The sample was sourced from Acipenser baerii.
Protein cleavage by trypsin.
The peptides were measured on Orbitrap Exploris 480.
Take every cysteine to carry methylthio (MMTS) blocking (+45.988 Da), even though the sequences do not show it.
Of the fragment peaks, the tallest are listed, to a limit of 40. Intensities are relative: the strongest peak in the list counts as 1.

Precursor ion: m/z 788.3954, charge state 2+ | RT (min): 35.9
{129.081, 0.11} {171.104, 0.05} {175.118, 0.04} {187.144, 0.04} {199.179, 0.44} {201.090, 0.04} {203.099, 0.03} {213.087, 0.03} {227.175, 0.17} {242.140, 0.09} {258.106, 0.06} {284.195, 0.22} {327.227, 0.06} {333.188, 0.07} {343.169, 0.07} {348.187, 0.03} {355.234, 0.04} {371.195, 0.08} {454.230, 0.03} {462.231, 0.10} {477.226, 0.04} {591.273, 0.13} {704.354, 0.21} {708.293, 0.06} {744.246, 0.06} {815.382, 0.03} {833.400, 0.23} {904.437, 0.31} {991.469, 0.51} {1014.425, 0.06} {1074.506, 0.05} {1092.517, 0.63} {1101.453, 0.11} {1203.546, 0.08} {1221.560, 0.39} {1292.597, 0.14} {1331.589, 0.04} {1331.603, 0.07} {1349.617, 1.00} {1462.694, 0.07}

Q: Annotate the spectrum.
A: 1349.617: y13; 1092.517: y10; 991.469: y9; 199.179: a2; 1221.560: y11; 904.437: y8; 833.400: y7; 284.195: b3; 704.354: y6; 227.175: b2; 1292.597: y12; 591.273: y5; 462.231: y4; 1203.546: y11-H2O; 371.195: internal LGAE; 1331.603: y13-H2O; 1462.694: y14; 333.188: y3; 258.106: internal GAE; 1074.506: y10-H2O; 355.234: b4; 175.118: y1; 815.382: y7-H2O

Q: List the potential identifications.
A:
#1 ILGAETSAELEETGR 0.99

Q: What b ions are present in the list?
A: b2, b3 and b4.

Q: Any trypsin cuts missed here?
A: No missed cleavages.

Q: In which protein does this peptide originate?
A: ATP synthase subunit alpha (EOD39_13299, A0A662YQQ6, Acipenser ruthenus), residues 59 to 73 (other genes whose proteins hold it: 1).